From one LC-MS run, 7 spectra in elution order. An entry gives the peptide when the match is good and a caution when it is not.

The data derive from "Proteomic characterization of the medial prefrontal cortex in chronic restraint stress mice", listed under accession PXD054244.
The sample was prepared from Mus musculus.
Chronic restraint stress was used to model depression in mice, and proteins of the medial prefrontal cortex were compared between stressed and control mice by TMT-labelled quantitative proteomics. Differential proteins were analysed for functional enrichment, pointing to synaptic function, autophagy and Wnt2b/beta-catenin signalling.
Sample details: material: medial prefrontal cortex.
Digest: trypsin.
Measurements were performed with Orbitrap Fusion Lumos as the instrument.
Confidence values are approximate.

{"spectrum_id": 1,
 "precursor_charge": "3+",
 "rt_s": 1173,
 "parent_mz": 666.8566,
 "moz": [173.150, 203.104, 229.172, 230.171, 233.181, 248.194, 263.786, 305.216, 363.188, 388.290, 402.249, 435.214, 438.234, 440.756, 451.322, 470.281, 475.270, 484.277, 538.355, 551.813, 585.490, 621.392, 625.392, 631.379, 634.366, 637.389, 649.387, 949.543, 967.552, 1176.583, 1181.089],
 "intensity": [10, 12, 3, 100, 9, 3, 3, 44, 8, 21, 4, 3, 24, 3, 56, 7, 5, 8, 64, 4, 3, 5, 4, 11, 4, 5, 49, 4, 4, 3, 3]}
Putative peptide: not identified

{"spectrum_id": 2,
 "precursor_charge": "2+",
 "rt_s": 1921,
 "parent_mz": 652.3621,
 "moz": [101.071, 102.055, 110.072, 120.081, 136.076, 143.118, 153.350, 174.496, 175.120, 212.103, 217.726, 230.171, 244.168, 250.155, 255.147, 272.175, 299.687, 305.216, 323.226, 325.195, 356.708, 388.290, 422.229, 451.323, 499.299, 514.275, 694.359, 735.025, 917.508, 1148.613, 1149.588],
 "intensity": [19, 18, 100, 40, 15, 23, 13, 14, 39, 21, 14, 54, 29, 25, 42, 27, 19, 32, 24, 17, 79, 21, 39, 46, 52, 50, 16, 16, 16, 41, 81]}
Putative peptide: unknown

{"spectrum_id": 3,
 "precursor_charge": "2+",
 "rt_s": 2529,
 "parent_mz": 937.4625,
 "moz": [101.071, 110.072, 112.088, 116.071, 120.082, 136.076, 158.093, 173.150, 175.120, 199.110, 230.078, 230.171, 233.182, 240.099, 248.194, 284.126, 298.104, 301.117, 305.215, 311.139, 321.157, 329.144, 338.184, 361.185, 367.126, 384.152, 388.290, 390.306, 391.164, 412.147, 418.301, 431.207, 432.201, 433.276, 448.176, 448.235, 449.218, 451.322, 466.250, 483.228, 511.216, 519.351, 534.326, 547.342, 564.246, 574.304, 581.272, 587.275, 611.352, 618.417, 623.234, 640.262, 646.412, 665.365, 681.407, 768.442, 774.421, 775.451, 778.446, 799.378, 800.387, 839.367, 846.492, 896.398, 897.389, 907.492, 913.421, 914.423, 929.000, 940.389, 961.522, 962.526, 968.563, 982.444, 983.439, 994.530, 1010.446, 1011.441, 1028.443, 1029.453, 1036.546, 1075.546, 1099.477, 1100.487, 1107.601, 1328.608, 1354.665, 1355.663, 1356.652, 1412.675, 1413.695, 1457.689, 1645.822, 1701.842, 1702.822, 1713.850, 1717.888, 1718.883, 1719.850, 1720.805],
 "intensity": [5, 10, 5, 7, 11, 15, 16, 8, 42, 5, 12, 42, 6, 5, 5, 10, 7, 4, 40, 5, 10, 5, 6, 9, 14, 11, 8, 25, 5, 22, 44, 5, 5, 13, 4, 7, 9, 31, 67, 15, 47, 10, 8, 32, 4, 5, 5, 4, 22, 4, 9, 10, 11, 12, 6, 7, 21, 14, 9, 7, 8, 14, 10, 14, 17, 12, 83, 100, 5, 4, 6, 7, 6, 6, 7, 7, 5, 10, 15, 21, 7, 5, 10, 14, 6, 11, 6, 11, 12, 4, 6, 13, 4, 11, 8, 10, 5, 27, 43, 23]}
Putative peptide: no peptide assigned

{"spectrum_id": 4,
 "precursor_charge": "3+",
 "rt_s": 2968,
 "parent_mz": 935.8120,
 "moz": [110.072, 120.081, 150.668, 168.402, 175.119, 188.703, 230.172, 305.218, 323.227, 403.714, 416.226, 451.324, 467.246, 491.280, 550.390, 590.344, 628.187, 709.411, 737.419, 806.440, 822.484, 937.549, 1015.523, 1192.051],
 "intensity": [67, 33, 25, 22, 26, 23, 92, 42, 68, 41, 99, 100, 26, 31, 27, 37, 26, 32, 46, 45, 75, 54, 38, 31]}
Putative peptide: unidentified

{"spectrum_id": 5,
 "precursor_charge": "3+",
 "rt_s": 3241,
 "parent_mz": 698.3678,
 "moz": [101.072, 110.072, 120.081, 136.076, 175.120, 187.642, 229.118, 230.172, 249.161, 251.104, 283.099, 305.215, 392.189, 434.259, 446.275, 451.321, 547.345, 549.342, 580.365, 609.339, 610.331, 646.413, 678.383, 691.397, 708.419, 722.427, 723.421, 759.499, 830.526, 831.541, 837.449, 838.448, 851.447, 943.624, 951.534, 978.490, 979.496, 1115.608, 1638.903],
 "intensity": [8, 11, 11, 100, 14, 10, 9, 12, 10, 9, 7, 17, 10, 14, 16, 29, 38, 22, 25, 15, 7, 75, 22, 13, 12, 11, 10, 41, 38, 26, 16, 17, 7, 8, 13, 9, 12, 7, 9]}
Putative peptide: none found

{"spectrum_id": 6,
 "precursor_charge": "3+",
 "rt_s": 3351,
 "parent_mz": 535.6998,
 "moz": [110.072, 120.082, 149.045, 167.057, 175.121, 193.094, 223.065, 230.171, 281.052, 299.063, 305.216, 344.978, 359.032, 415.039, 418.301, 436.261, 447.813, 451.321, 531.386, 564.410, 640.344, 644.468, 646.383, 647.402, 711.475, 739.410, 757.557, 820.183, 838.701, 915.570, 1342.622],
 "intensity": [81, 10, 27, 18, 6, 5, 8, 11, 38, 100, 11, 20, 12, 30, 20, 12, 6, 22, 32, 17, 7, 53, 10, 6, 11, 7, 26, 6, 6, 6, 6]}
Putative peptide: (tmtpro)-LLLLHFLK(tmtpro), almost certain, 99%
Mods: a TMTpro tag on the N-terminus and a TMTpro tag on K8; Calculated mass: 1604.0675 Da
Peak labels:
imm(H)	110.072
imm(F)	120.082
tag ion	305.216
b1	418.301
b5^2+	447.813
y1	451.321
b2	531.386
y2	564.410
b3	644.468
y3	711.475
b4	757.557

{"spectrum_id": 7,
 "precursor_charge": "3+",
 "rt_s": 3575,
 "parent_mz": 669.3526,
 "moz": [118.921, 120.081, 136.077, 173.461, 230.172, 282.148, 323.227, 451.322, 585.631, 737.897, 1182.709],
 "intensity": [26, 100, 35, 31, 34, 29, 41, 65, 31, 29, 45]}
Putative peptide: none found